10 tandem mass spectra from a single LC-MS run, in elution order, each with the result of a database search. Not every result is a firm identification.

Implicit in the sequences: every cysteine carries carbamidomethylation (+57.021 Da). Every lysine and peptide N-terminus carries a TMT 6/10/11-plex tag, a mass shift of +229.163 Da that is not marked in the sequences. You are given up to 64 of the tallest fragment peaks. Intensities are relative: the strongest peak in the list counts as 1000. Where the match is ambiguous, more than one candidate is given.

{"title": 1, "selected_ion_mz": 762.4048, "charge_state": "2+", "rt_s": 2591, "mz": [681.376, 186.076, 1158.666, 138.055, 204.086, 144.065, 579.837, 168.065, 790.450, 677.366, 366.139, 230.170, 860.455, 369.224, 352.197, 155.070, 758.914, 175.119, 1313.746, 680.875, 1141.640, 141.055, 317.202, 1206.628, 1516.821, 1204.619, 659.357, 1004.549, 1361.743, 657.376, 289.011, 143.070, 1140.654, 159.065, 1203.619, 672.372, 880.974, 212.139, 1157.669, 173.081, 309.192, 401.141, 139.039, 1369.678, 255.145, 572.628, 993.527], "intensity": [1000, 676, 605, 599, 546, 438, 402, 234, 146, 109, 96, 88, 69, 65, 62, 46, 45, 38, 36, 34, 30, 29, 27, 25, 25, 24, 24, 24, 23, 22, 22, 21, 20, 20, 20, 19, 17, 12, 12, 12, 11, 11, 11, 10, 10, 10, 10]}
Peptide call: STSTALPPR with O-linked sugar of composition HexNAc1Hex1 (+365.132 Da); the site is not settled
Reliability: 90%
Fragment matches:
138.055 oxonium HexNAc fragment
144.065 oxonium HexNAc fragment
168.065 oxonium HexNAc-2H2O
175.119 y1
186.076 oxonium HexNAc-H2O
204.086 oxonium HexNAc
230.170 intact tag
255.145 y2-NH3
317.202 b1
352.197 y3-NH3
366.139 oxonium HexHexNAc
369.224 y3
579.837 Y0++
659.357 b5-H2O
677.366 b5
681.376 Y1++
790.450 b6
1158.666 Y0
1361.743 Y1

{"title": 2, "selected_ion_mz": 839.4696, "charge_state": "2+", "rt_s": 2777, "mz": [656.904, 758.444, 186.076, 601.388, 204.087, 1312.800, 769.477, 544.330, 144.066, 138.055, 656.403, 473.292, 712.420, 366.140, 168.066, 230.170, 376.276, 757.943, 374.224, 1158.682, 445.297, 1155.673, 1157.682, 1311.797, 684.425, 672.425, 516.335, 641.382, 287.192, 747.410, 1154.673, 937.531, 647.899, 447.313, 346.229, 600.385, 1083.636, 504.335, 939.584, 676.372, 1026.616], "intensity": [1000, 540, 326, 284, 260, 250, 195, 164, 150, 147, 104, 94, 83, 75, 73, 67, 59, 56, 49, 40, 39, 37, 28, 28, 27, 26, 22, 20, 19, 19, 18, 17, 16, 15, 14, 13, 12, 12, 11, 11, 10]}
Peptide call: GS[Glycan:O-HexNAc1Hex1]VAPAPGAK
Reliability: 90%
Elemental formula: C67[13C]8H126N14[15N]2O26; Taxon: Homo sapiens
Fragment matches:
138.055 oxonium HexNAc fragment
144.066 oxonium HexNAc fragment
168.066 oxonium HexNAc-2H2O
186.076 oxonium HexNAc-H2O
204.087 oxonium HexNAc
230.170 intact tag
287.192 b1
346.229 a2
366.140 oxonium HexHexNAc
374.224 b2
376.276 y1
445.297 a3
447.313 y2
473.292 b3
504.335 y3
516.335 a4
544.330 b4
601.388 y4
641.382 b5
656.904 Y0++
672.425 y5
684.425 a6
712.420 b6
758.444 Y1++
769.477 y6
937.531 b9
939.584 y8
1026.616 y9
1312.800 Y0

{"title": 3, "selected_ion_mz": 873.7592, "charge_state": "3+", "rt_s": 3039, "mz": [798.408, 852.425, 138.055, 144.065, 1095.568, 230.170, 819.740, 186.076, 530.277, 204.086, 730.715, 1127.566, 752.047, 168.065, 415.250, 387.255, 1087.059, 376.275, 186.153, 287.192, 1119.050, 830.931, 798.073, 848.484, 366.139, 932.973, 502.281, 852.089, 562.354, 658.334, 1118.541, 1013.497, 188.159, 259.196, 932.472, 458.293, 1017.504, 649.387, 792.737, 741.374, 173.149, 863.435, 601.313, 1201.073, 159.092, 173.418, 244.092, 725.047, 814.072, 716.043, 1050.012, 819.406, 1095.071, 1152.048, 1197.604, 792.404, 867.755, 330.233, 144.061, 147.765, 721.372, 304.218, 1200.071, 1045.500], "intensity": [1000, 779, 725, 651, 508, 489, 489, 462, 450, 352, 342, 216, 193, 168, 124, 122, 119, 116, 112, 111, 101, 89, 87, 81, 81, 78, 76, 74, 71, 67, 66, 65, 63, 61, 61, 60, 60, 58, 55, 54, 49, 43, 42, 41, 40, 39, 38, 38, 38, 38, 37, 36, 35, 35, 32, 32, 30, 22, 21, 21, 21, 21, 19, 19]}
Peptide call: GQDAGM[Oxidation]ASGRTEAQSWK and O-linked sugar of composition HexNAc1Hex1 (+365.132 Da), position not fixed by the fragments
Reliability: 90%
Fragment matches:
138.055 oxonium HexNAc fragment
144.065 oxonium HexNAc fragment
159.092 immonium W
168.065 oxonium HexNAc-2H2O
186.076 oxonium HexNAc-H2O
204.086 oxonium HexNAc
230.170 intact tag
244.092 internal QD
259.196 a1
287.192 b1
366.139 oxonium HexHexNAc
376.275 y1
387.255 a2
415.250 b2
502.281 a3
530.277 b3
562.354 y2
601.313 b4
649.387 y3
658.334 b5
741.374 b6-CH4SO
752.047 Y0+++
819.740 Y1+++
848.484 y5
852.425 precursor-CH4SO+++
1127.566 Y0++

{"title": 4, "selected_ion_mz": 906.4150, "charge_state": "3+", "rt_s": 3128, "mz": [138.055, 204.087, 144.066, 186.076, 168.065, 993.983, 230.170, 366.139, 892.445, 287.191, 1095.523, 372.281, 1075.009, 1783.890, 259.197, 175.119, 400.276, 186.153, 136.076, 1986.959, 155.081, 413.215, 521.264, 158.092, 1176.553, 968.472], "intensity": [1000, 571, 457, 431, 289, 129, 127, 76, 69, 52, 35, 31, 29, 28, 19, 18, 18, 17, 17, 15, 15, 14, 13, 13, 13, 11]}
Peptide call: no peptide assigned

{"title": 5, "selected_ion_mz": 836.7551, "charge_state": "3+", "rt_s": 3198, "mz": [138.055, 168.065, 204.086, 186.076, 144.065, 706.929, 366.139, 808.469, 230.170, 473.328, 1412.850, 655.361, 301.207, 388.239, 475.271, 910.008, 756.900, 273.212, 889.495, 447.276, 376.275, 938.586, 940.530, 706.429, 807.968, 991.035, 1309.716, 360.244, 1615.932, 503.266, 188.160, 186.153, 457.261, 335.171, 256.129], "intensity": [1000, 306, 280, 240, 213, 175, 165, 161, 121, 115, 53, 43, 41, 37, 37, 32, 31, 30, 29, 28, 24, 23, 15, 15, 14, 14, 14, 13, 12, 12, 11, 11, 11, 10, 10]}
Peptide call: ASSPPGTLPK and O-linked sugar of composition HexNAc3Hex3 (+1095.397 Da), position not fixed by the fragments
Reliability: 90%
Fragment matches:
138.055 oxonium HexNAc fragment
144.065 oxonium HexNAc fragment
168.065 oxonium HexNAc-2H2O
186.076 oxonium HexNAc-H2O
204.086 oxonium HexNAc
230.170 intact tag
256.129 internal PGT
273.212 a1
301.207 b1
360.244 a2
366.139 oxonium HexHexNAc
376.275 y1
388.239 b2
447.276 a3
457.261 b3-H2O
473.328 y2
475.271 b3
706.929 Y0++
808.469 Y1++
938.586 y7
940.530 b8
1412.850 Y0
1615.932 Y1

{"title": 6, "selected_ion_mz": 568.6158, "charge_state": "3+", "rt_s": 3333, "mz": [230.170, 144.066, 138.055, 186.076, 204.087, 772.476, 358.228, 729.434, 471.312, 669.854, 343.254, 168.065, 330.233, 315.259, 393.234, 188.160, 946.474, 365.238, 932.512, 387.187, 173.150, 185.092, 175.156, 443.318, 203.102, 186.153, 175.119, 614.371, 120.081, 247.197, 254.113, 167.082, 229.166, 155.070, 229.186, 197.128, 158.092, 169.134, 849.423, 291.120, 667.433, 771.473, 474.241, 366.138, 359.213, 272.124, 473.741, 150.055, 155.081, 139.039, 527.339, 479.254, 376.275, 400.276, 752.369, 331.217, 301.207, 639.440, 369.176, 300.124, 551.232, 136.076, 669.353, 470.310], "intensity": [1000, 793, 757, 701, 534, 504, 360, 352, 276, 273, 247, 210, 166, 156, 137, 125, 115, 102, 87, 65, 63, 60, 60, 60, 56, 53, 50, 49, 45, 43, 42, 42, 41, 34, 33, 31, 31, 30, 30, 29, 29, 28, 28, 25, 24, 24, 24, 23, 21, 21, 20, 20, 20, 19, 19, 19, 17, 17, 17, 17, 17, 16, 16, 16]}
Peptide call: YPPGSSQAFR + O-linked sugar of composition HexNAc1Hex1 (+365.132 Da) (site open)
Reliability: 90%
Fragment matches:
120.081 immonium F
136.076 immonium Y
138.055 oxonium HexNAc fragment
144.066 oxonium HexNAc fragment
155.081 internal PG
158.092 y1-NH3
168.065 oxonium HexNAc-2H2O
175.119 y1
186.076 oxonium HexNAc-H2O
204.087 oxonium HexNAc
230.170 intact tag
365.238 a1
366.138 oxonium HexHexNAc
393.234 b1
473.741 y9++
474.241 y9++ isotope
669.854 Y0++
752.369 y7
849.423 y8

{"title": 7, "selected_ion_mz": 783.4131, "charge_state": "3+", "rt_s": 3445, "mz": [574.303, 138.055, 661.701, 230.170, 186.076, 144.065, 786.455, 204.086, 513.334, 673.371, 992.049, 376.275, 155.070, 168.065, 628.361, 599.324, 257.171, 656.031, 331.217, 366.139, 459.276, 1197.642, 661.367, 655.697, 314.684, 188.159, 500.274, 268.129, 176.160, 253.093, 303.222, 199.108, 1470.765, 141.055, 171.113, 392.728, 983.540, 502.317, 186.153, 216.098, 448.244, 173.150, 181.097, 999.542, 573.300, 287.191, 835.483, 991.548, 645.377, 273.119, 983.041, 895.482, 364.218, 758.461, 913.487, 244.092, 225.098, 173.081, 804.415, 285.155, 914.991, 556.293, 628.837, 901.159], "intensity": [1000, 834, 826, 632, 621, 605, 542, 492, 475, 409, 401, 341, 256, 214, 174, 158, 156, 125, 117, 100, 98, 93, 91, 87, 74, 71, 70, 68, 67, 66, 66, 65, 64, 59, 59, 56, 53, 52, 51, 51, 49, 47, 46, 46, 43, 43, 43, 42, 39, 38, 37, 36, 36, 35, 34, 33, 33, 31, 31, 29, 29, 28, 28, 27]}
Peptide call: TQDVLPTSQGVDHK with O-linked sugar of composition HexNAc1Hex1 (+365.132 Da); the site is not settled
Reliability: 90%
Fragment matches:
138.055 oxonium HexNAc fragment
144.065 oxonium HexNAc fragment
168.065 oxonium HexNAc-2H2O
171.113 internal PT-CO
181.097 internal PT-H2O
186.076 oxonium HexNAc-H2O
199.108 internal PT
204.086 oxonium HexNAc
216.098 internal SQ
225.098 internal DH-CO
230.170 intact tag
244.092 internal QD
253.093 internal DH
257.171 y2++
273.119 internal SQG
285.155 internal QGV
303.222 a1
314.684 y3++
331.217 b1
364.218 y4++
366.139 oxonium HexHexNAc
376.275 y1
392.728 y5++
448.244 y6-NH3++
459.276 b2
500.274 y7++
513.334 y2
556.293 b3-H2O
574.303 b3
599.324 y9++
628.361 y3
645.377 a4
661.701 Y0+++
673.371 b4
758.461 a5
786.455 b5
804.415 b13++
895.482 y6-NH3
992.049 Y0++
999.542 y7
1197.642 y9
1470.765 b12

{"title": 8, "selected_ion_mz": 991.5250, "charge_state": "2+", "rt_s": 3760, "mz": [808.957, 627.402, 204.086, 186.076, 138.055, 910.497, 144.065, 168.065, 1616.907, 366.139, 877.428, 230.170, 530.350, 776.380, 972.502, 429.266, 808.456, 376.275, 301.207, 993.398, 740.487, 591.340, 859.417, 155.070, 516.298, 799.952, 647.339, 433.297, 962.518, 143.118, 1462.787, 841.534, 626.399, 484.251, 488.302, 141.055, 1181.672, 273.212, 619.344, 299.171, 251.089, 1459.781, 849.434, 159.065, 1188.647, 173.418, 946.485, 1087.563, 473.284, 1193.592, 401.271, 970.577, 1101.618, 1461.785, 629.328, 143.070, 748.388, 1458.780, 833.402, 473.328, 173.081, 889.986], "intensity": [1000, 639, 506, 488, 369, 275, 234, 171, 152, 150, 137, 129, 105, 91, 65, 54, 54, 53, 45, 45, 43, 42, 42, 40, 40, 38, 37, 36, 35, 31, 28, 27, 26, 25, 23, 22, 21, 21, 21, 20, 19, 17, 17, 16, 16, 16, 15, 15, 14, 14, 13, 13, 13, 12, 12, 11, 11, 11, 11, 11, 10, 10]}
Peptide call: AQSMETLPPGK with O-linked sugar of composition HexNAc1Hex1 (+365.132 Da) (unlocalised)
Reliability: 90%
Fragment matches:
138.055 oxonium HexNAc fragment
144.065 oxonium HexNAc fragment
168.065 oxonium HexNAc-2H2O
186.076 oxonium HexNAc-H2O
204.086 oxonium HexNAc
230.170 intact tag
273.212 a1
301.207 b1
366.139 oxonium HexHexNAc
376.275 y1
401.271 a2
429.266 b2
433.297 y2
488.302 a3
516.298 b3
530.350 y3
619.344 a4
627.402 y4
629.328 b4-H2O
647.339 b4
740.487 y5
748.388 a5
776.380 b5
808.957 Y0++
841.534 y6
849.434 a6
859.417 b6-H2O
877.428 b6
910.497 Y1++
970.577 y7
972.502 b7-H2O
1087.563 b8
1101.618 y8
1188.647 y9
1616.907 Y0

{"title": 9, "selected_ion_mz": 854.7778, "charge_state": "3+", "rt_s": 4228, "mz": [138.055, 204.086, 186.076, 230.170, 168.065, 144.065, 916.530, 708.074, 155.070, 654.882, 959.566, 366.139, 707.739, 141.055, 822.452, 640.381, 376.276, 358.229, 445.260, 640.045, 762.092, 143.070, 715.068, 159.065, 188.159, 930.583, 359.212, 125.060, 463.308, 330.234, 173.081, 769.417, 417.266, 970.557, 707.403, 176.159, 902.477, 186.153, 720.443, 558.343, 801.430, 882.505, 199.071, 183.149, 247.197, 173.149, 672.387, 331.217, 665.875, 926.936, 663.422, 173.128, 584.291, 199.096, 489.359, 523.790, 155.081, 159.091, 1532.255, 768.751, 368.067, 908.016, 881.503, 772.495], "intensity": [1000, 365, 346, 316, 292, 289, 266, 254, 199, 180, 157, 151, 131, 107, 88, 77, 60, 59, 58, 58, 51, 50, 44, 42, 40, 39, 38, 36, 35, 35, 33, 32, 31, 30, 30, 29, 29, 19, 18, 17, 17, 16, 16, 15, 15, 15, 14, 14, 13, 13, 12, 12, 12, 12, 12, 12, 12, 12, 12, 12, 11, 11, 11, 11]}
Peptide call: unassigned

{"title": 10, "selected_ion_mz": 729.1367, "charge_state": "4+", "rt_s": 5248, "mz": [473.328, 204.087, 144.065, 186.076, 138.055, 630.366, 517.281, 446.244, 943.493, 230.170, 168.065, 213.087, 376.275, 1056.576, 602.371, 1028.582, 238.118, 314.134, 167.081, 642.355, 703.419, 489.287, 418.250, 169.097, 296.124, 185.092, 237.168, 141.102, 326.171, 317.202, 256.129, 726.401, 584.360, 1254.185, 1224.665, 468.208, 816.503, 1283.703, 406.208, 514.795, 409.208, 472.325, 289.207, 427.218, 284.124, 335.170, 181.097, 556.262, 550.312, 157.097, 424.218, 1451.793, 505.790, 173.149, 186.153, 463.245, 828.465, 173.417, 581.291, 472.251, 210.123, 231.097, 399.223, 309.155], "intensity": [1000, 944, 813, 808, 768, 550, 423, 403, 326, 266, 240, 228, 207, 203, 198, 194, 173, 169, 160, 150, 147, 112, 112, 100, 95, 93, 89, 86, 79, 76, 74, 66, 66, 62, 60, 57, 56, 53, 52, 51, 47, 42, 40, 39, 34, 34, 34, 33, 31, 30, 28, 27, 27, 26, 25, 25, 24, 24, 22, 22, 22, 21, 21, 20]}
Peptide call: SEALPTDLPAPSAPDLTEPK + O-linked sugar of composition HexNAc2 (+406.159 Da) (site open)
Reliability: 90%
Fragment matches:
138.055 oxonium HexNAc fragment
141.102 internal PA-CO
144.065 oxonium HexNAc fragment
157.097 internal PS-CO
167.081 internal PS-H2O
168.065 oxonium HexNAc-2H2O
169.097 internal PA
185.092 internal PS
186.076 oxonium HexNAc-H2O
204.087 oxonium HexNAc
213.087 internal PD
230.170 intact tag
231.097 internal TE
237.168 y2++
238.118 internal APS-H2O
256.129 internal APS
284.124 internal APD
289.207 a1
296.124 internal PTD-H2O
314.134 internal PTD
317.202 b1
326.171 internal DLP
376.275 y1
418.250 a2
424.218 internal PAPSA
427.218 internal LPTD
446.244 b2
468.208 internal PSAPD
473.328 y2
489.287 a3
505.790 y7-H2O++
514.795 y7++
517.281 b3
550.312 y8++
556.262 internal PDLTE
581.291 internal PSAPDL
584.360 y3-H2O
602.371 y3
630.366 b4
642.355 y10++
703.419 y4
726.401 y12++
816.503 y5
828.465 b6
943.493 b7
1028.582 y7
1056.576 b8
1224.665 b10
1254.185 Y0++
1283.703 y10
1451.793 y12

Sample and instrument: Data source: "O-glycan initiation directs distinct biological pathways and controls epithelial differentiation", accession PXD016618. The sample is from Homo sapiens. Experimental condition: run type: fraction series; strain: HaCaT; material: keratinocyte cell line; extract: Jacalin lectin enriched desialylated O-glycopeptides; method: TMT10plex, Orbitrap Fusion, HCD/ETD; mixed conditions: wild type, GALNT1 knockout, GALNT2 knockout, GALNT3 knockout (three clones each); fraction: high pH fraction 4. The proteins underwent trypsin digestion.